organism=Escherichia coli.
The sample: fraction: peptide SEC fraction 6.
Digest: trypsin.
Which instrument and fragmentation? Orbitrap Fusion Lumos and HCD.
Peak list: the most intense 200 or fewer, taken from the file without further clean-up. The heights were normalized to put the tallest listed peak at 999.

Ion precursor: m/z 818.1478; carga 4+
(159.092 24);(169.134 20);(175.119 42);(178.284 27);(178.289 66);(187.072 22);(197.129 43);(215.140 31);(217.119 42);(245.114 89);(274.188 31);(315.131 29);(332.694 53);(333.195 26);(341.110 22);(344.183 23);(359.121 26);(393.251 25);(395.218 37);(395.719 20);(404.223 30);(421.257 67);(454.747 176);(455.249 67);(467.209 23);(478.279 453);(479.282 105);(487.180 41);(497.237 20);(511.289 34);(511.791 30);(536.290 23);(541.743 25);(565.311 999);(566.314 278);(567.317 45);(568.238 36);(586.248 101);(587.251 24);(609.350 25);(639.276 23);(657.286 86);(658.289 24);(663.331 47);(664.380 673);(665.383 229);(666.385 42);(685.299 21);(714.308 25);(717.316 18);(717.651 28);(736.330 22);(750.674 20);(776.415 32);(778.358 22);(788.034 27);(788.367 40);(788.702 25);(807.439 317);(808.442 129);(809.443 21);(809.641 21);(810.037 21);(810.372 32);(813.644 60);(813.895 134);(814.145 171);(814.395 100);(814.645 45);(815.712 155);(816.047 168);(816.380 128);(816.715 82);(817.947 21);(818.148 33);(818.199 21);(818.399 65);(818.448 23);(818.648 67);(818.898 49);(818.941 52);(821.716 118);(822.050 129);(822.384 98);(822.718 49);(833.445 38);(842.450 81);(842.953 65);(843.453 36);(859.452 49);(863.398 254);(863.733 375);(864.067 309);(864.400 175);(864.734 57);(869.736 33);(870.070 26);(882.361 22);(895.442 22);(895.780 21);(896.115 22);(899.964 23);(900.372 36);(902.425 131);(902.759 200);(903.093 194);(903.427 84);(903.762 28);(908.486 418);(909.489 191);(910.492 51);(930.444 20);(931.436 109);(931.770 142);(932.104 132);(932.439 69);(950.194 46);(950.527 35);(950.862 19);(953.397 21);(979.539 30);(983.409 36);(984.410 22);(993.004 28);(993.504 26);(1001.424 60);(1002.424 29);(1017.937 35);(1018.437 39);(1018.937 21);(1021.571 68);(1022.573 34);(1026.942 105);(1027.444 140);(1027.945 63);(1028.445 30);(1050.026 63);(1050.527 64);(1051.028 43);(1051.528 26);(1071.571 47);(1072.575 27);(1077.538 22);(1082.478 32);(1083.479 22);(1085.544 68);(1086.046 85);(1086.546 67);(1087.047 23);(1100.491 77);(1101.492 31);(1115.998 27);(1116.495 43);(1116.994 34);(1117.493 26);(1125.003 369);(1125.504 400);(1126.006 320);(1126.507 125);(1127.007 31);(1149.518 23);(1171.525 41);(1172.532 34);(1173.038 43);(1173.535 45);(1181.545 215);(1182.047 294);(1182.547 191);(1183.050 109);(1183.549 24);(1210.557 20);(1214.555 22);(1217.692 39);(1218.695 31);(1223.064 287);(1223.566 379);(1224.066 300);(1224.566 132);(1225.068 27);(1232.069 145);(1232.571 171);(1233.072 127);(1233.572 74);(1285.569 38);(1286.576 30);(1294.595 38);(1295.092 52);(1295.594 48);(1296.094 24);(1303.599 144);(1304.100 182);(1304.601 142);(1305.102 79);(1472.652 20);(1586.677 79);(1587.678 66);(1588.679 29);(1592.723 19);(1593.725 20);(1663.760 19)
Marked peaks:
y1	175.119
y2	274.188
y3	421.257
y4	478.279
y5	565.311
y6	664.380
y6 2+	332.694
y7	807.439
y7 2+	404.223
y8	908.486
y8 2+	454.747
y9	1021.571
y9 2+	511.289
y11	1217.692
y11 2+	609.350
y15 2+	842.450
y16 2+	899.964
y17 2+	993.004
y18 2+	1050.026
y19 2+	1085.544
y25 3+	895.442
b4	359.121
b5	487.180
b6	586.248
b7	657.286
b8	714.308
b10	900.372
b11	1001.424
b12	1100.491
b13	1171.525
b14	1285.569
b16	1586.677
b20 2+	1026.942
b22 2+	1125.003
b23 2+	1181.545
b24 2+	1232.069
b25 2+	1303.599
y7-H2O 2+	395.218
y15-H2O 2+	833.445
b4-H2O	341.110
b6-H2O	568.238
b7-H2O	639.276
b10-H2O	882.361
b11-H2O	983.409
b12-H2O	1082.478
b20-H2O 2+	1017.937
b22-H2O 2+	1115.998
b22-NH3 2+	1116.495
b24-H2O 2+	1223.064
b25-H2O 2+	1294.595
precursor-H2O 4+	813.644
precursor-NH3 4+	813.895
precursor 4+	818.148
int. PV-CO	169.134
int. GE	187.072
int. PV	197.129
int. IT	215.140
int. TE[+14.0157]-CO	217.119
int. TE[+14.0157]	245.114
int. GEQ	315.131
int. TE[+14.0157]V	344.183
int. PHTM	467.209
int. PHTMPV	663.331
imm(W)	159.092
y6 2+ 13C	333.195
y7-H2O 2+ 13C	395.719
y8 2+ 13C	455.249
y4 13C	479.282
y9 2+ 13C	511.791
y5 13C	566.314
y5 13C2	567.317
b6 13C	587.251
b7 13C	658.289
y6 13C	665.383
y6 13C2	666.385
y7 13C	808.442
y7 13C2	809.443
precursor-NH3 4+ 13C	814.145
precursor-NH3 4+ 13C2	814.395
precursor-NH3 4+ 13C3	814.645
precursor 4+ 13C	818.399
precursor 4+ 13C2	818.648
precursor 4+ 13C3	818.898
y15 2+ 13C	842.953
y15 2+ 13C2	843.453
y25 3+ 13C	895.780
y25 3+ 13C2	896.115
y8 13C	909.489
y8 13C2	910.492
b11-H2O 13C	984.410
y17 2+ 13C	993.504
b11 13C	1002.424
b20-H2O 2+ 13C	1018.437
b20-H2O 2+ 13C2	1018.937
y9 13C	1022.573
b20 2+ 13C	1027.444
b20 2+ 13C2	1027.945
b20 2+ 13C3	1028.445
y18 2+ 13C	1050.527
y18 2+ 13C2	1051.028
y18 2+ 13C3	1051.528
b12-H2O 13C	1083.479
y19 2+ 13C	1086.046
y19 2+ 13C2	1086.546
y19 2+ 13C3	1087.047
b12 13C	1101.492
b22-NH3 2+ 13C	1116.994
b22-NH3 2+ 13C2	1117.493
b22 2+ 13C	1125.504
b22 2+ 13C2	1126.006
b22 2+ 13C3	1126.507
b13 13C	1172.532
b13 13C2	1173.535
b23 2+ 13C	1182.047
b23 2+ 13C2	1182.547
b23 2+ 13C3	1183.050
y11 13C	1218.695
b24-H2O 2+ 13C	1223.566
b24-H2O 2+ 13C2	1224.066
b24-H2O 2+ 13C3	1224.566
b24 2+ 13C	1232.571
b24 2+ 13C2	1233.072
b24 2+ 13C3	1233.572
b14 13C	1286.576
b25-H2O 2+ 13C	1295.092
b25-H2O 2+ 13C2	1295.594
b25-H2O 2+ 13C3	1296.094
b25 2+ 13C	1304.100
b25 2+ 13C2	1304.601
b25 2+ 13C3	1305.102
b16 13C	1587.678
b16 13C2	1588.679
Best match: GDGEQVAGGETVANWDPHTMPVITE[+14.0157]VSGFVR (confidence 90%)
Molecular formula: C142H217N39O48S
Calculated mass: 3268.5459 Da
Mass error: +5.0 ppm
Cleavages seen: 22 of 30
Source protein: DNA-directed RNA polymerase subunit beta' (rpoC, P0A8T8)
Location: 1006-1036
Species: Escherichia coli
Measured neutral mass: 3268.562 Da